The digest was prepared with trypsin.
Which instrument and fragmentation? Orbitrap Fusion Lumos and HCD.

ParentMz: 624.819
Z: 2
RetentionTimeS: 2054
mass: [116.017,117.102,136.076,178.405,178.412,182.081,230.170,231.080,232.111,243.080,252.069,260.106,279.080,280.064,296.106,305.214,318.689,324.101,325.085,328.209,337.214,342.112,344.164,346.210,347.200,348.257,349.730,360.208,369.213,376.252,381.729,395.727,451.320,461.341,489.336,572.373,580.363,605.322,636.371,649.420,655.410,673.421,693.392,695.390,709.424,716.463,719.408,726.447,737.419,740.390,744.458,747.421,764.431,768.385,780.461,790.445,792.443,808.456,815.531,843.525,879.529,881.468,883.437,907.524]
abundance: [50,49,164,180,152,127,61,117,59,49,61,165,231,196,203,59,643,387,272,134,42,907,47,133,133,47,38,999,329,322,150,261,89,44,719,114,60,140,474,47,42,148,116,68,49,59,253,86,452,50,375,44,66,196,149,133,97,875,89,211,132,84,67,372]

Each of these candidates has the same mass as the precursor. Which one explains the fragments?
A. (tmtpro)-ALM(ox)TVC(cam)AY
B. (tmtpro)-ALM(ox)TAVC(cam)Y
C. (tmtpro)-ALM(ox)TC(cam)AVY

B, namely (tmtpro)-ALM(ox)TAVC(cam)Y. A count of matched b and y ions gives 5 for A, 8 for B and 5 for C.

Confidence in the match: 99%
Interpreted peaks: 342.11 is y2, 808.46 is b5, 489.34 is b2, 636.37 is b3, 737.42 is b4, 324.10 is y2-H2O, 744.46 is b5-CH4SO, 907.52 is b6, 376.25 is b1, 719.41 is b4-H2O, 843.53 is b6-CH4SO, 136.08 is Y immonium, 780.46 is a5, 673.42 is b4-CH4SO, 790.45 is b5-H2O, 879.53 is a6, 182.08 is y1, 572.37 is b3-CH4SO, 305.21 is whole tag, 709.42 is a4, 348.26 is a1, 461.34 is a2